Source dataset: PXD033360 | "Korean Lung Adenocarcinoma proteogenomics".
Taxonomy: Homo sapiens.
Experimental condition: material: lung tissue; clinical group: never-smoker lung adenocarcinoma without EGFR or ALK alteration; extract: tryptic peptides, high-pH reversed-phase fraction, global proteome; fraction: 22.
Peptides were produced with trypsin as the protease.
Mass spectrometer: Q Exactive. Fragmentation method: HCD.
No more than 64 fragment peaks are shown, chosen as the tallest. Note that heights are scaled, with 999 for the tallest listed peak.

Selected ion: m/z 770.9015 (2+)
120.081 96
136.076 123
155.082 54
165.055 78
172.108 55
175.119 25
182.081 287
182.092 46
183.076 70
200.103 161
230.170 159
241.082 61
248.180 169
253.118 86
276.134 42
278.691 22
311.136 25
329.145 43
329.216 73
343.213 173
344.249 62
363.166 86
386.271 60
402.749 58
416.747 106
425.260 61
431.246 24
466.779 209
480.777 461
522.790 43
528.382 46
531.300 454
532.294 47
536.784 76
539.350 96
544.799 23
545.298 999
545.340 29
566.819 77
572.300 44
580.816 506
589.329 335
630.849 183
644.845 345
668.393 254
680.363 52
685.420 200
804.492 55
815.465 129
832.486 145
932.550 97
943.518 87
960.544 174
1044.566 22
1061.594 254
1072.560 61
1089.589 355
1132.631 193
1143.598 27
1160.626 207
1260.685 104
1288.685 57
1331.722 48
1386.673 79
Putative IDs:
1. [TMT6plex]-RAVEFQEAQAY	near certain
Error: +0.0 ppm | Intensity explained: 72% | Bond coverage: 8 of 10 | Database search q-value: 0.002 | Peptide ends: one end was not made by the enzyme
Assigned peaks: 120.081 imm. F | 136.076 imm. Y | 172.108 internal AQ-CO | 182.081 y1 | 200.103 internal AQ | 230.170 tag ion | 253.118 y2 | 276.134 internal FQ | 311.136 internal QEA-H2O | 329.145 internal QEA | 363.166 y3-H2O | 386.271 b1 | 416.747 b5++ | 480.777 b6++ | 528.382 a3 | 536.784 b7-NH3++ | 539.350 b3-NH3 | 545.298 b7++ | 572.300 b8-NH3++ | 580.816 b8++ | 644.845 b9++ | 668.393 b4-NH3 | 680.363 b10++ | 685.420 b4 | 804.492 a5 | 815.465 b5-NH3 | 832.486 b5 | 932.550 a6 | 943.518 b6-NH3 | 960.544 b6 | 1061.594 a7 | 1072.560 b7-NH3 | 1089.589 b7 | 1132.631 a8 | 1143.598 b8-NH3 | 1160.626 b8 | 1260.685 a9 | 1288.685 b9